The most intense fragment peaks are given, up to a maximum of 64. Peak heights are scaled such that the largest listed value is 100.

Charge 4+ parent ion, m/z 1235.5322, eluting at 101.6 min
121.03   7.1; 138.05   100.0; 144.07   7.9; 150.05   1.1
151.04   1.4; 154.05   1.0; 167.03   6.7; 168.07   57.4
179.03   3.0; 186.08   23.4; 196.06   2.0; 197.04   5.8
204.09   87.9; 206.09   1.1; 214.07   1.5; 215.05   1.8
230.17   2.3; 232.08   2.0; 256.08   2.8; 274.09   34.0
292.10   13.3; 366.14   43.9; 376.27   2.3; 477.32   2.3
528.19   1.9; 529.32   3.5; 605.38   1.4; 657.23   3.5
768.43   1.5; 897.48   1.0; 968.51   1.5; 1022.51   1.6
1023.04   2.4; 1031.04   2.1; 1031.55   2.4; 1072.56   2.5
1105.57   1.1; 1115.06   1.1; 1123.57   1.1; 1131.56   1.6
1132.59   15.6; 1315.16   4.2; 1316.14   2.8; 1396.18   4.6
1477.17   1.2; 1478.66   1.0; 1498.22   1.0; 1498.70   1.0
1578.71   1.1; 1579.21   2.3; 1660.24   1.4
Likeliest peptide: (tmt)-ALDNSSLYAEYQTK(tmt), glycosylated (about 2878 Da of glycan, composition uncertain) (90%)
Fragment matches: 138.05 [ox HexNAc fragment] | 144.07 [ox HexNAc fragment] | 168.07 [ox HexNAc-2H2O] | 186.08 [ox HexNAc-H2O] | 204.09 [ox HexNAc] | 230.17 [intact tag] | 274.09 [ox NeuAc-H2O] | 292.10 [ox NeuAc] | 366.14 [ox HexHexNAc] | 376.27 [y1] | 477.32 [y2] | 528.19 [ox Hex2HexNAc] | 529.32 [b3] | 605.38 [y3] | 657.23 [ox HexHexNAcNeuAc] | 768.43 [y4] | 897.48 [y5] | 968.51 [y6] | 1031.04 [Y0^2] | 1132.59 [Y1^2] | 1315.16 [Y3^2] | 1396.18 [Y4^2]

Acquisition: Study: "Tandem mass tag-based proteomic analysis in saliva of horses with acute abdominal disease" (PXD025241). Source organism: Equus caballus. The sample: material: saliva; mixed conditions: acute abdominal disease and healthy horses with pooled internal standard. The proteins had been digested by trypsin. Instrument for these spectra: Q Exactive Plus.